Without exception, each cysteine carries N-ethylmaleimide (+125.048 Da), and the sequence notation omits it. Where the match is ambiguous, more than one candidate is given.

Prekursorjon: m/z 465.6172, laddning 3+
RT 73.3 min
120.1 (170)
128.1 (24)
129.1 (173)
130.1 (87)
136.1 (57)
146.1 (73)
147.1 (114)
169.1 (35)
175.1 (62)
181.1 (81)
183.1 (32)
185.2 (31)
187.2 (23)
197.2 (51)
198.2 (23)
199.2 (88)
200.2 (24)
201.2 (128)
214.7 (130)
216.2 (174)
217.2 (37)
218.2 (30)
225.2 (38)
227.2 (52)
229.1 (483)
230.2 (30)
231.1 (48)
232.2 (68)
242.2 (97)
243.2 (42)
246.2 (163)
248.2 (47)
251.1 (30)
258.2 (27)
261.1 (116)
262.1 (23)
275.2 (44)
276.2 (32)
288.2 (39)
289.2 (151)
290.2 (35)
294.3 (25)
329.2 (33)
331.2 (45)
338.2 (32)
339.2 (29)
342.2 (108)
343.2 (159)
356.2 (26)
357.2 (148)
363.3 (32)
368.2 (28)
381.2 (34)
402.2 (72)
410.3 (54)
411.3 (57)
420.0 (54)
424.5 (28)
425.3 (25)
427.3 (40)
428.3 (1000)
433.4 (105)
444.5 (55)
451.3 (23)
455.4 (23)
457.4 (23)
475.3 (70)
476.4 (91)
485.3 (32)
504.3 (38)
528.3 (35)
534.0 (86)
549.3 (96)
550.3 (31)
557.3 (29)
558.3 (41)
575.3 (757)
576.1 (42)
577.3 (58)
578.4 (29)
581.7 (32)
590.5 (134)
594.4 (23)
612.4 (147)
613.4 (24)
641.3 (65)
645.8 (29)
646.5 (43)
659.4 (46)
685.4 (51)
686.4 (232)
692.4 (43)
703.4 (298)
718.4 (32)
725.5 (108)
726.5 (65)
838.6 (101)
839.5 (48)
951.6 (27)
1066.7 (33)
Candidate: SQLDIIIHSLKK, high
Molecular formula: C63H111N17O18; Precursor mass error: +0.3 ppm; Explained intensity: 20%; Bonds covered: 10 of 11; Neutral mass: 1393.830 Da; Order not shown by the fragments: S1-Q2
Peak assignments: y1-H2O (129.1), y1 (147.1), b2-NH3 (199.2), b2 (216.2), y2 (275.2), b3 (329.2), y6^2 (363.3), y4 (475.3), y8^2 (476.4), b9^2 (504.3), y9^2 (534.0), b5 (557.3), y10^2 (590.5), y5-H2O (594.4), y5 (612.4), y5+i (613.4), y6 (725.5), y6+i (726.5), y7 (838.6), y7+i (839.5), y8 (951.6), y9 (1066.7)

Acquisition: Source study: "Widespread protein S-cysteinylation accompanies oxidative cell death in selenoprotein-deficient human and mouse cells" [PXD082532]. Species in the dataset: Homo sapiens and Mus musculus. Conditions of this sample: extract: in-gel tryptic digest. The proteins were cleaved with trypsin. Spectra from Orbitrap Fusion Lumos, fragmentation method HCD. The fragment scans are low resolution (about ±0.5 m/z).